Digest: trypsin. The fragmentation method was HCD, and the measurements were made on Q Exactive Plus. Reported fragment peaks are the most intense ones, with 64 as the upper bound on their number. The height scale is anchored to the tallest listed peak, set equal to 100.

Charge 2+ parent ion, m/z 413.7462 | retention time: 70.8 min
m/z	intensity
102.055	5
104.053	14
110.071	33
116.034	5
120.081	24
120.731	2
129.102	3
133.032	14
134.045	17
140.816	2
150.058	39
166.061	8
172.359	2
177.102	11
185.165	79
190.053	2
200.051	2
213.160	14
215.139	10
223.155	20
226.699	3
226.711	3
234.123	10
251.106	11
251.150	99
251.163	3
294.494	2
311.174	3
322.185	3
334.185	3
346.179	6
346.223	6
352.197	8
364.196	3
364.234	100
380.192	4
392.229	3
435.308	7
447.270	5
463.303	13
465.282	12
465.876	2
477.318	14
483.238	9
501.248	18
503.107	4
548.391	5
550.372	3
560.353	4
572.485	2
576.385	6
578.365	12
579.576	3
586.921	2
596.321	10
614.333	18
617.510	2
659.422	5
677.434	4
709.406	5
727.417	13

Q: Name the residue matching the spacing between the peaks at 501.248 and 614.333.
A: Measured gap 113.085 versus residue mass 113.084: a match to leucine or isoleucine (L/I).

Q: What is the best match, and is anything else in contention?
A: VLLHLTM (90%) or VLIHLTM (10%)
These differ only by I and L, which have the same mass.

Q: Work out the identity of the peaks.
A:
ion	m/z
M immonium	104.05
H immonium	110.07
y1	150.06
a2	185.17
b2	213.16
y2	251.11
int(HLT-H2O)	334.19
y3-H2O	346.18
int(HLT)	352.20
int(LLH)	364.23
a4	435.31
b4	463.30
int(LHLT)	465.28
int(LLHL)	477.32
y4-H2O	483.24
y4	501.25
a5	548.39
b5	576.39
y5-H2O	596.32
y5	614.33
b6-H2O	659.42
b6	677.43
y6-H2O	709.41
y6	727.42

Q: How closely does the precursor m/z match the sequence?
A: From the calculated m/z, 413.7464, an error of -0.5 ppm follows.